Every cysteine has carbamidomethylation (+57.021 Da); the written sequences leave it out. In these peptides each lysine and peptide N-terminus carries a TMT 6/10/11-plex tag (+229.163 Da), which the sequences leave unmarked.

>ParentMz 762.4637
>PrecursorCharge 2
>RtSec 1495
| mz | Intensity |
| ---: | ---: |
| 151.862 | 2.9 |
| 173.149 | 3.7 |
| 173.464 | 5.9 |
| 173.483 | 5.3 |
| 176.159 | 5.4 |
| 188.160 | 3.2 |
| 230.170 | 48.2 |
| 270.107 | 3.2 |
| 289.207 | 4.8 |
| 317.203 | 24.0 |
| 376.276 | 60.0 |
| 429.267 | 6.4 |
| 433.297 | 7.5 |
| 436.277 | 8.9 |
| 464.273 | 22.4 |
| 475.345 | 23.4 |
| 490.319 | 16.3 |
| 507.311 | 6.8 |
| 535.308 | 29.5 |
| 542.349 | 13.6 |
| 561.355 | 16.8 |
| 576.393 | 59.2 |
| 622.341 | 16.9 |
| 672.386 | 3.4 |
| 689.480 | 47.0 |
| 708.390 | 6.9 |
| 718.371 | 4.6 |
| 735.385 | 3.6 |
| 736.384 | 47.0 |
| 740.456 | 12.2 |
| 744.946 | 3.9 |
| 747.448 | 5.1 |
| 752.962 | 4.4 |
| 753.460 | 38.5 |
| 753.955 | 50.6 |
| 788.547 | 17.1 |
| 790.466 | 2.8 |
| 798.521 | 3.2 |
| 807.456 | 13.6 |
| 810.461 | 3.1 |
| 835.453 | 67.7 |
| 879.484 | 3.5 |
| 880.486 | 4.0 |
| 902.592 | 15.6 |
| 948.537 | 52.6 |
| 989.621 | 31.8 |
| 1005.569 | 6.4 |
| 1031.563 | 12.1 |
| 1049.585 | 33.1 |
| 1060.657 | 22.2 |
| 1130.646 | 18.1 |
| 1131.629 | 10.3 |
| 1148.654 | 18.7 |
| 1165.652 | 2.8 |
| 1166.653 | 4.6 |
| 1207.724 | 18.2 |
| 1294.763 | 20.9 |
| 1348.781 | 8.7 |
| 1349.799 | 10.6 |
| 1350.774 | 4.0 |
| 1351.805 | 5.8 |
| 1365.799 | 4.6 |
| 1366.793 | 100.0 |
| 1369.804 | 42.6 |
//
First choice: SFASNVITVK, 99%
Modifications: only the fixed ones
Theoretical neutral mass: 1522.9125 Da
Error: +0.2 ppm
Matched intensity: 69%
Measured neutral mass: 1522.913 Da
Specificity: one end was not made by the enzyme
Residues the ladder does not order: none
Ions assigned: 376.276 y1 | 475.345 y2 | 576.393 y3 | 689.480 y4 | 788.547 y5 | 902.592 y6 | 989.621 y7 | 1060.657 y8 | 1207.724 y9 | 317.203 b1 | 464.273 b2 | 535.308 b3 | 622.341 b4 | 736.384 b5 | 835.453 b6 | 948.537 b7 | 1049.585 b8 | 1148.654 b9 | 718.371 b5-H2O | 1130.646 b9-H2O | 1131.629 b9-NH3 | 289.207 a1 | 436.277 a2 | 507.311 a3 | 708.390 a5 | 807.456 a6 | 753.460 prec-H2O^2 | 753.955 prec-NH3^2 | 230.170 whole tag

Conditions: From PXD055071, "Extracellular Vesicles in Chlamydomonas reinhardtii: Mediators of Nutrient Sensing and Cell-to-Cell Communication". The sample comes from Chlamydomonas reinhardtii. Experimental condition: material: extracellular vesicles from culture medium. Proteins were subjected to digestion with trypsin. Recorded with HCD fragmentation (instrument: Orbitrap Fusion).